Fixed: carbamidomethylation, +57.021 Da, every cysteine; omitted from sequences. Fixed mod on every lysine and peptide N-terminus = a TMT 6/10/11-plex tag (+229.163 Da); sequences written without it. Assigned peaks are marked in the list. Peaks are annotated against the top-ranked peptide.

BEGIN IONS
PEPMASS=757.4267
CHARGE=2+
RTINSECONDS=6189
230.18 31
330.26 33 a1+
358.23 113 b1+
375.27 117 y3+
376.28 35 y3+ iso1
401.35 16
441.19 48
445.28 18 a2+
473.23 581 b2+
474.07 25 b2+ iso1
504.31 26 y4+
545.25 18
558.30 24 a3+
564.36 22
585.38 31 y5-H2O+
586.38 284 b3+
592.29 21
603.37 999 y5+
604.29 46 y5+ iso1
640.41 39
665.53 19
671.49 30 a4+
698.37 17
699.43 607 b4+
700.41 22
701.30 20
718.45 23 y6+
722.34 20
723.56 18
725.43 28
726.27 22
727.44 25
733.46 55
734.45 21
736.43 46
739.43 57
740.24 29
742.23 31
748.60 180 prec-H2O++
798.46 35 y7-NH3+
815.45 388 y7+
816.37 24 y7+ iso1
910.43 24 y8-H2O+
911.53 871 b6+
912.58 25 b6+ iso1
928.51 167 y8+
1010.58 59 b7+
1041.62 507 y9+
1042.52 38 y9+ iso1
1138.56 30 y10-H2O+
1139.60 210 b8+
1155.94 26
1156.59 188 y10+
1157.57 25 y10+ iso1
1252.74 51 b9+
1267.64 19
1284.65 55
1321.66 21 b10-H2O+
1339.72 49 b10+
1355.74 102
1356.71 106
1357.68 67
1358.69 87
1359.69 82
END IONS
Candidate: QDIIPDVEISR, 0.99
Modifications: only the fixed ones | Chemical formula: C63[13C]4H113N16[15N]O22 | Precursor mass error: +2.5 ppm | Bonds covered: 10 of 10 | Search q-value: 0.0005 | From protein: MAP kinase-activating death domain protein (MADD, Q8WXG6) | Residues: 995-1005 | Precursor neutral mass: 1512.839 Da | Order not shown by the fragments: none

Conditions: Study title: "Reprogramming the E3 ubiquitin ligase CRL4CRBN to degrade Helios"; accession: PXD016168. The biological material was derived from Homo sapiens. Sample conditions: run type: fraction series; strain: Jurkat; material: cells; health: T-cell acute lymphoblastic leukemia cell line; time: 4 hours; tmt channels: vehicle (DMSO) x3, ALV1 1 µM, ALV2 1 µM; fraction: 5. For digestion, trypsin was used. The peptide ions were fragmented by CID; the mass spectrometer was Orbitrap Fusion Lumos. Fragment masses are of low resolution, good to about 0.5 m/z.